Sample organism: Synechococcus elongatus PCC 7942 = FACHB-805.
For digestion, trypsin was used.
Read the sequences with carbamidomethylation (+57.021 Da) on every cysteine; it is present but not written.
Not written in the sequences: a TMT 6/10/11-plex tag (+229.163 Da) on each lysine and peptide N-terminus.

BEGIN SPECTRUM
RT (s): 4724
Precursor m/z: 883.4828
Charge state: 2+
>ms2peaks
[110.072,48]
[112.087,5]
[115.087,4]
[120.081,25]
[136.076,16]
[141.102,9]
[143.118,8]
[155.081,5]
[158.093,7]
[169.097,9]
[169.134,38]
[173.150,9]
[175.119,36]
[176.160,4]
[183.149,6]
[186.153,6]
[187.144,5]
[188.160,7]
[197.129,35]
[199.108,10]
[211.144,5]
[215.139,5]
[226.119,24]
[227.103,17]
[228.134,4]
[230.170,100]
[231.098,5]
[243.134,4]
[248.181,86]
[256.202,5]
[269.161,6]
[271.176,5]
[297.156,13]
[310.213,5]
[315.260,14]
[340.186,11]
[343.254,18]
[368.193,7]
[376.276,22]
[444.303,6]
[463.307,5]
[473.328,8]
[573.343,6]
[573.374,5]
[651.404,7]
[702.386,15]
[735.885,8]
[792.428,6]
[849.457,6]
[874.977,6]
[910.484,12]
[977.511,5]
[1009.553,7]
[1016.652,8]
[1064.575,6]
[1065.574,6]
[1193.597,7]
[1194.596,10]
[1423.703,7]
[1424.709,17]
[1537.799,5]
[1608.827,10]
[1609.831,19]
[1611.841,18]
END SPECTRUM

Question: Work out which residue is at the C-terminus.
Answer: It is arginine (R).

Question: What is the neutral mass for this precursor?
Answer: With 1.00728 as the proton mass, (m/z − 1.00728) × 2 = 1764.951 Da.

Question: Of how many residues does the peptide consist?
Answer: Number of residues: 13.

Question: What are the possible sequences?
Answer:
1. LTEEFQSELATLR, 99%

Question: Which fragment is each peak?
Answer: 112.09 = imm(R-NH3) | 120.08 = imm(F) | 158.09 = y1-NH3 | 175.12 = y1 | 230.17 = intact tag | 271.18 = y2-NH3 | 315.26 = a1 | 343.25 = b1 | 444.30 = b2 | 573.34 = b3 | 573.37 = y5 | 702.39 = b4 | 849.46 = b5 | 874.98 = precursor-NH3²⁺ | 977.51 = b6 | 1064.58 = y9 | 1065.57 = y9 13C | 1193.60 = b8 | 1194.60 = b8 13C | 1423.70 = y12

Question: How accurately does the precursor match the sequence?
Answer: m/z (calc) = 883.4803; error = +2.8 ppm.

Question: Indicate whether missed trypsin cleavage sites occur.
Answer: None were missed.